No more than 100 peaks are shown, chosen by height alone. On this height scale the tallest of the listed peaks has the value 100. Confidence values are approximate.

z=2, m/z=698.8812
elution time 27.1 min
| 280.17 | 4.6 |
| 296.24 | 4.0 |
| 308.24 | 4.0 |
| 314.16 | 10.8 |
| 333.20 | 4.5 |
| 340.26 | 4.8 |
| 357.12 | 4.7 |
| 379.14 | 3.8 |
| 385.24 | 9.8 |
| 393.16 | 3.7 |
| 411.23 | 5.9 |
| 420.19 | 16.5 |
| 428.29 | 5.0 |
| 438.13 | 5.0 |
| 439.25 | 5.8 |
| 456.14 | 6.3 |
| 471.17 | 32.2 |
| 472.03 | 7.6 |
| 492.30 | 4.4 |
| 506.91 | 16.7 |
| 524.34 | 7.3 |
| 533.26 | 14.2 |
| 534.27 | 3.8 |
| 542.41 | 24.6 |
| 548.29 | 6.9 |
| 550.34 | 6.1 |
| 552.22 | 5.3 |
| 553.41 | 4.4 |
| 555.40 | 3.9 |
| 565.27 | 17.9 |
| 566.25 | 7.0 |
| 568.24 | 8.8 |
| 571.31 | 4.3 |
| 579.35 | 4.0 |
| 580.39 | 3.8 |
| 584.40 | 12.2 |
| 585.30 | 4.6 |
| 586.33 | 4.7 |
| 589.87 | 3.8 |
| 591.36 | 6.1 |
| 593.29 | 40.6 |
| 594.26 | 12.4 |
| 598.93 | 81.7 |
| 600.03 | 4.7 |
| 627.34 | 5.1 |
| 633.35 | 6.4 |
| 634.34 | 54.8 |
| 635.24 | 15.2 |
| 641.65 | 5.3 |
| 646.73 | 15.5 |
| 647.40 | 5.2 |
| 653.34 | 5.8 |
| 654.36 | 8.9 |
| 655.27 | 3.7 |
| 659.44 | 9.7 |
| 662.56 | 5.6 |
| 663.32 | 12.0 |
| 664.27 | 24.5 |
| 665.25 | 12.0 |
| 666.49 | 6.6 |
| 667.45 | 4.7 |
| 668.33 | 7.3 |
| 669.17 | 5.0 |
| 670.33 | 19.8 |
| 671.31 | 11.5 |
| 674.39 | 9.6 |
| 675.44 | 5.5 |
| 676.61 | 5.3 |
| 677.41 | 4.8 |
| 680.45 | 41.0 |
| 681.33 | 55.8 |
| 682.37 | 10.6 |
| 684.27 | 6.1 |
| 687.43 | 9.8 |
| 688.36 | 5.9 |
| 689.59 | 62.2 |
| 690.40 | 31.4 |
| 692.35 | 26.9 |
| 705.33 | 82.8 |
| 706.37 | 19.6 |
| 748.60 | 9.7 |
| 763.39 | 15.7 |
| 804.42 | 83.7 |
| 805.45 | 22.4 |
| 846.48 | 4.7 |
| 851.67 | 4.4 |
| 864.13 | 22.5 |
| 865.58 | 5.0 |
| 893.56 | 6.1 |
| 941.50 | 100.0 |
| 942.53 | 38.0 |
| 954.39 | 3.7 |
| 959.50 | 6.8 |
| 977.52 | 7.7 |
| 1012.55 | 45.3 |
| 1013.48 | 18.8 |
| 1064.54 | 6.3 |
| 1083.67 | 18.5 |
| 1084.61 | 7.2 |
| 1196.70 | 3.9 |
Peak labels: y3 = 333.20; y4 = 420.19; y5 = 533.26; y6 = 634.34; y7 = 705.33; y8 = 804.42; y9 = 941.50; y9^2 = 471.17; y10 = 1012.55; y10^2 = 506.91; y11 = 1083.67; y11^2 = 542.41; y12 = 1196.70; y12^2 = 598.93; y13^2 = 663.32; b3 = 314.16; b4 = 385.24; b5 = 456.14; b6 = 593.29; b7 = 692.35; b8 = 763.39; b10 = 977.52; b11 = 1064.54; y7-H2O = 687.43; y13-H2O^2 = 654.36; b3-H2O = 296.24; b5-H2O = 438.13; b7-H2O = 674.39; b9-H2O = 846.48; b10-H2O = 959.50; a4 = 357.12; a5 = 428.29; a6 = 565.27; prec-H2O^2 = 689.59; y5 isotope = 534.27; b6 isotope = 594.26; y6 isotope = 635.24; b7-H2O isotope = 675.44; y7 isotope = 706.37; y8 isotope = 805.45; y9 isotope = 942.53; y10 isotope = 1013.48; y11 isotope = 1084.61
Interpretation: AELAAHVATLSSAR
Posterior probability: 99%
Chemical formula: C59H101N19O20; Calculated monoisotopic mass: 1395.7470 Da; Precursor error: +0.6 ppm; Backbone bonds with an ion: 11 of 13; Protein match: Methyl-accepting transducer domain-containing protein (CHLRE_12g560450v5, A0A2K3D5H8); Species: Chlamydomonas reinhardtii; Observed mass: 1395.748 Da

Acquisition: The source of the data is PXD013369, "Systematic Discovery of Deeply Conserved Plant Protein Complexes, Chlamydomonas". Organism of origin: Chlamydomonas reinhardtii. Sample details: run type: fraction series; material: whole cells; fraction: 50. The sample was digested using trypsin. MS/MS fragmentation: CID. Fragment masses are of low resolution, good to about 0.5 m/z.